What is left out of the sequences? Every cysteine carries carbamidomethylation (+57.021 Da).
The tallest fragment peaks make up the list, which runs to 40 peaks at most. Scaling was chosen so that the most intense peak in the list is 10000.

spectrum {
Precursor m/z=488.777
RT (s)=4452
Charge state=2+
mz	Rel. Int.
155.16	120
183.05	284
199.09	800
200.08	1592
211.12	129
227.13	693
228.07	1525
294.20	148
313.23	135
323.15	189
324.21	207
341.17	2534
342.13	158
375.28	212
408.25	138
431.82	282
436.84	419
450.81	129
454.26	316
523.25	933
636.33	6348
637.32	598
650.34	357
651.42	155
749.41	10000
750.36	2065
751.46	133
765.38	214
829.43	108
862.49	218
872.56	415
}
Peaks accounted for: 294.20 is y2+ +FK; 408.25 is y3+ +N; 523.25 is y4+ +D; 636.33 is y5+ +L; 749.41 is y6+ +I; 375.28 is y6++; 862.49 is y7+ +L; 431.82 is y7++; 228.07 is b2+ +NL; 341.17 is b3+ +I; 454.26 is b4+ +L; 211.12 is b2-NH3+; 323.15 is b3-H2O+; 324.21 is b3-NH3+; 200.08 is a2+; 313.23 is a3+; 637.32 is y5+ isotope; 750.36 is y6+ isotope
Top candidate: NLILDNFK - very high
Modifications: none; Share of listed intensity explained: 87%; From protein: DHH family phosphoesterase (mhp006, Q602E4); Position in protein: 43-50; Taxon: Mesomycoplasma hyopneumoniae; Residues whose order the peaks leave open: F7-K8

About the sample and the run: The study's record names Mesomycoplasma hyopneumoniae 232 and Mycoplasma feriruminatoris. Conditions of this sample: strain: 232; material: cells; medium: Hayflick medium without glucose with 0.5% sodium pyruvate; time: 48 h growth. Digest: trypsin. Data were collected with CID fragmentation on LTQ Orbitrap Velos. The fragment scans are low resolution (about ±0.5 m/z).